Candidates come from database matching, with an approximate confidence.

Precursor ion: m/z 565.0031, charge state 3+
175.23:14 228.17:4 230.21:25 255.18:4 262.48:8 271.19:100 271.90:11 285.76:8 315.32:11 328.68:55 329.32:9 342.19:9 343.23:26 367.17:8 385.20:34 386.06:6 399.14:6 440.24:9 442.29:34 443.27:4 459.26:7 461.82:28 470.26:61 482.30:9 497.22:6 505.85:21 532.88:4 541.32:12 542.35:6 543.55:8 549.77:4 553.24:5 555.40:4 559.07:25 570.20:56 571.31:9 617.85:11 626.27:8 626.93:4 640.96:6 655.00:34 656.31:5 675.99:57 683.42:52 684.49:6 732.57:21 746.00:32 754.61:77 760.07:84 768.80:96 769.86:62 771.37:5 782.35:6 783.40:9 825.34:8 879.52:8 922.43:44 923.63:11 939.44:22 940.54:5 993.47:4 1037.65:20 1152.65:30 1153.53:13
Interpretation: [+229.1629]-IVQIAPGEDRPLR
Estimated confidence: very high, 99%
Close rivals: none
Mods: a TMT 6/10/11-plex tag on the N-terminus | Elemental formula: C72[13C]4H130N21[15N]O21 | Mass error: -0.6 ppm | Matched intensity: 61% | Cleavages seen: 9 of 12 | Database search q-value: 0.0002 | Observed mass: 1691.987 Da | Order taken from the database: P6-E8, P11-L12
Peaks accounted for: y1+ at 175.23 | y4++ or y2-NH3+ at 271.19 | b3++ at 285.76 | a1+ at 315.32 | y5++ at 328.68 | b4++ at 342.19 | b1+ at 343.23 | y3-H2O+ at 367.17 | y3+ at 385.20 | y3+ M+1 at 386.06 | b2+ at 442.29 | b2+ M+1 at 443.27 | y8++ at 470.26 | y9++ at 505.85 | y4+ at 541.32 | precursor-H2O+++ at 559.07 | y11++ at 626.27 | b10++ at 655.00 | y5+ at 656.31 | y12++ at 675.99 | b4+ at 683.42 | b4+ M+1 at 684.49 | b5+ at 754.61 | b12++ at 760.07 | y8+ at 939.44 | y8+ M+1 at 940.54 | y9-NH3+ at 993.47 | b8+ at 1037.65 | b9+ at 1152.65 | b9+ M+1 at 1153.53

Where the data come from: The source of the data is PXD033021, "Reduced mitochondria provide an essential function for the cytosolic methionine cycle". The sample was obtained from Paratrimastix pyriformis. Experimental condition: material: cells; tmt channels: differential centrifugation subcellular fractions (LOPIT). Enzyme used for proteolysis: trypsin. MS/MS on Orbitrap Fusion, fragmentation by CID. Expect fragment mass errors of up to 0.5 m/z.